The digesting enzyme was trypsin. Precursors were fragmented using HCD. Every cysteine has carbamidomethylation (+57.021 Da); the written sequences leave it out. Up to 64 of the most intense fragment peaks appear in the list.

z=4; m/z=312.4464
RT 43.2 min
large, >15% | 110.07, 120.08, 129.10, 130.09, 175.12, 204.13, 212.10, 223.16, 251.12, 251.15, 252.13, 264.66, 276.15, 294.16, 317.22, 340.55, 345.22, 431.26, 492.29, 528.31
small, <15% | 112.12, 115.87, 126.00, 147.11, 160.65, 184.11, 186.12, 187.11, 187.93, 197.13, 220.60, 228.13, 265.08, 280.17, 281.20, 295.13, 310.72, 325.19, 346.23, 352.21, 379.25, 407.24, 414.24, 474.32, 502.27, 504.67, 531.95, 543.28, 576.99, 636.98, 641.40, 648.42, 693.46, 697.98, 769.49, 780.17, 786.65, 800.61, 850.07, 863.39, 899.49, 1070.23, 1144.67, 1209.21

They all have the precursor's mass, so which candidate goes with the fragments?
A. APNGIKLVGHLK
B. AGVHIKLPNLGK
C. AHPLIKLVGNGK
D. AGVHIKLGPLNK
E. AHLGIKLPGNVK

B (AGVHIKLPNLGK).

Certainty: secure
Fragment assignments: Imm-H at 110.07, y1-H2O at 129.10, y1-NH3 at 130.09, y1 at 147.11, y2-H2O at 186.12, y2-NH3 at 187.11, y2 at 204.13, b3 at 228.13, y5 2+ at 264.66, int GVH at 294.16, y3 at 317.22, int LPN at 325.19, y9 3+ at 340.55, int HIK at 379.25, int GVHI at 407.24, y4-NH3 at 414.24, y4 at 431.26, y5 at 528.31, y6 at 641.40, y7 at 769.49